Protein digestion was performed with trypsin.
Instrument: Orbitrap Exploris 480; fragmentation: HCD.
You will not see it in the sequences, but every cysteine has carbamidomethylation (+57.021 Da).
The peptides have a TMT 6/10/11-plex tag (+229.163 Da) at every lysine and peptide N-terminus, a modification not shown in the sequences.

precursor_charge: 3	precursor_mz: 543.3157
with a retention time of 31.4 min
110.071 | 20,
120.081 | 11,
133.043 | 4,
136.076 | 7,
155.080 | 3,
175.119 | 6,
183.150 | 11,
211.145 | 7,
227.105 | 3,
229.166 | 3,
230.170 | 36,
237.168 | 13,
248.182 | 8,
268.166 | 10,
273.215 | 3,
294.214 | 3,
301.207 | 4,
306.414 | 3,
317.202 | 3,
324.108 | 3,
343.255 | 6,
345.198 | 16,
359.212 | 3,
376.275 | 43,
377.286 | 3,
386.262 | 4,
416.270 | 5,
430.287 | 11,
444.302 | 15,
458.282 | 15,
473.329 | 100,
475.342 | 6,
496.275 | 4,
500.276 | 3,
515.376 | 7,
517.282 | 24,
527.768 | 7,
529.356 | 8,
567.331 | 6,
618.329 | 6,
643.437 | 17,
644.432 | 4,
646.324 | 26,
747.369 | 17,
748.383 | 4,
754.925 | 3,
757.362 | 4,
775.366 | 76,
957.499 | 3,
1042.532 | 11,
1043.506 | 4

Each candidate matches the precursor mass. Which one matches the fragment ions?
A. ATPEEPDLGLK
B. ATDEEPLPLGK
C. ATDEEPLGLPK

It is C, ATDEEPLGLPK. The number of matched b and y ions is 2 for A, 6 for B and 9 for C.

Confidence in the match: 0.99
Fragment matches: 183.15 [internal PL-CO]; 211.15 [internal PL]; 230.17 [cleaved tag]; 237.17 [y(2)^2]; 268.17 [internal PLG]; 273.22 [a(1)]; 301.21 [b(1)]; 376.28 [y(1)]; 473.33 [y(2)]; 517.28 [b(3)]; 618.33 [a(4)]; 643.44 [y(4)]; 646.32 [b(4)]; 747.37 [a(5)]; 757.36 [b(5)-H2O]; 775.37 [b(5)]; 1042.53 [b(8)]